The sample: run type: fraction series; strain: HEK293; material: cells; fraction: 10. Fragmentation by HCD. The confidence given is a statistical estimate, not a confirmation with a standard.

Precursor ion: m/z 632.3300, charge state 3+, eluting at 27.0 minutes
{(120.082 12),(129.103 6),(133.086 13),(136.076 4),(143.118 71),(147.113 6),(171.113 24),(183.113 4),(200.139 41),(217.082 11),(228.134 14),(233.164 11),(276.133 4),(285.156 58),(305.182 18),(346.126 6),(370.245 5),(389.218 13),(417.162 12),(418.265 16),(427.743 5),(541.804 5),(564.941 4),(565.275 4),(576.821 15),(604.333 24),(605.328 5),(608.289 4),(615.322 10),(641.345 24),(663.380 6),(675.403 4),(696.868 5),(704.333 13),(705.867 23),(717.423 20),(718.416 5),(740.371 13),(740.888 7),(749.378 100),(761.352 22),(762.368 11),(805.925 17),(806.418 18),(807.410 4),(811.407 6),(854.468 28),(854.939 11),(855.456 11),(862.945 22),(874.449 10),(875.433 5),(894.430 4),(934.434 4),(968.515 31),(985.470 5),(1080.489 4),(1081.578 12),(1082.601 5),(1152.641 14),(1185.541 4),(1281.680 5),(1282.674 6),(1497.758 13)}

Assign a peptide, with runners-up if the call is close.
GINISEEALNHLGEIGTK
Confidence: 99%
Other possibilities: none in contention

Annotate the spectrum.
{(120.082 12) [?],(129.103 6) [y(1)-H2O],(133.086 13) [?],(136.076 4) [?],(143.118 71) [a(2)],(147.113 6) [y(1)],(171.113 24) [b(2)],(183.113 4) [?],(200.139 41) [int(IN-CO)],(217.082 11) [int(SE)],(228.134 14) [int(IN)],(233.164 11) [?],(276.133 4) [?],(285.156 58) [b(3)],(305.182 18) [y(3)],(346.126 6) [int(SEE)],(370.245 5) [?],(389.218 13) [?],(417.162 12) [int(SEEA)],(418.265 16) [y(4)],(427.743 5) [y(8)^2],(541.804 5) [?],(564.941 4) [?],(565.275 4) [?],(576.821 15) [y(11)^2],(604.333 24) [y(6)],(605.328 5) [?],(608.289 4) [?],(615.322 10) [?],(641.345 24) [y(12)^2],(663.380 6) [?],(675.403 4) [?],(696.868 5) [y(13)-H2O^2],(704.333 13) [?],(705.867 23) [y(13)^2],(717.423 20) [y(7)],(718.416 5) [?],(740.371 13) [y(14)-H2O^2],(740.888 7) [?],(749.378 100) [y(14)^2],(761.352 22) [?],(762.368 11) [?],(805.925 17) [y(15)^2],(806.418 18) [?],(807.410 4) [?],(811.407 6) [?],(854.468 28) [y(8)],(854.939 11) [?],(855.456 11) [?],(862.945 22) [y(16)^2],(874.449 10) [?],(875.433 5) [?],(894.430 4) [?],(934.434 4) [?],(968.515 31) [y(9)],(985.470 5) [?],(1080.489 4) [?],(1081.578 12) [?],(1082.601 5) [?],(1152.641 14) [y(11)],(1185.541 4) [?],(1281.680 5) [y(12)],(1282.674 6) [y(12) M+1],(1497.758 13) [y(14)]}

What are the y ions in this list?
y1, y3, y4, y6, y7, y8, y9, y11, y12, y13, y14, y15 and y16.